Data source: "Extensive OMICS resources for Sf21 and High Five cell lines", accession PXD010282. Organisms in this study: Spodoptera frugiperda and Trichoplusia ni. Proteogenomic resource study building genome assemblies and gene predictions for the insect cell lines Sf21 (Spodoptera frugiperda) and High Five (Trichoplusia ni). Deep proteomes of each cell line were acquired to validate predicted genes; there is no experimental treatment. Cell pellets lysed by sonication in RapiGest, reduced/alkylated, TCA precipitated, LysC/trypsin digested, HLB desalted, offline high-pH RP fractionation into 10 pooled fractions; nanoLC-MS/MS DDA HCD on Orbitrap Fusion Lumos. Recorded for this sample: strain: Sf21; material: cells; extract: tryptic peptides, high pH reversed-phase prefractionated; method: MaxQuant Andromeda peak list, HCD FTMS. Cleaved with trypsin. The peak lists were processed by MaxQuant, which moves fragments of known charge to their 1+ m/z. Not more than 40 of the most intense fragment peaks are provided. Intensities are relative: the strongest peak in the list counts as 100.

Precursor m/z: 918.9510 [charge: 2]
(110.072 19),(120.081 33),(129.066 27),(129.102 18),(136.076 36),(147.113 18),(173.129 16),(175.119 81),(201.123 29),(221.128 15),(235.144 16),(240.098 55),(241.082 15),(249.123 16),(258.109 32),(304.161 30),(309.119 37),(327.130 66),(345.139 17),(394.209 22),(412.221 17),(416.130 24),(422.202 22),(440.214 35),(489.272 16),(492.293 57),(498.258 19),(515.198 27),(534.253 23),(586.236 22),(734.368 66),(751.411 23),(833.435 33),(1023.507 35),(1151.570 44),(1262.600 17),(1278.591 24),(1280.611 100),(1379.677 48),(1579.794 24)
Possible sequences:
* EQSLVEQW(+3.99)VSLTEER | 0.90
Modified residues: oxidation to kynurenine on W8; Elemental formula: C78H125N21O30; Cleavages seen: 11 of 14; Measured neutral mass: 1835.887 Da; Order not shown by the fragments: E1-Q2, S10-L11, T12-E13
Fragment matches: 1280.611 y10; 175.119 y1; 327.130 b3-H2O; 734.368 y6; 240.098 b2-H2O; 1379.677 y11; 1151.570 y9; 1023.507 y8; 440.214 b4-H2O; 833.435 y7; 258.109 b2; 304.161 y2; 201.123 int(SL); 1579.794 y13; 534.253 y4; 345.139 b3; 1262.600 y10-H2O; 173.129 int(SL-CO); 241.082 b2-NH3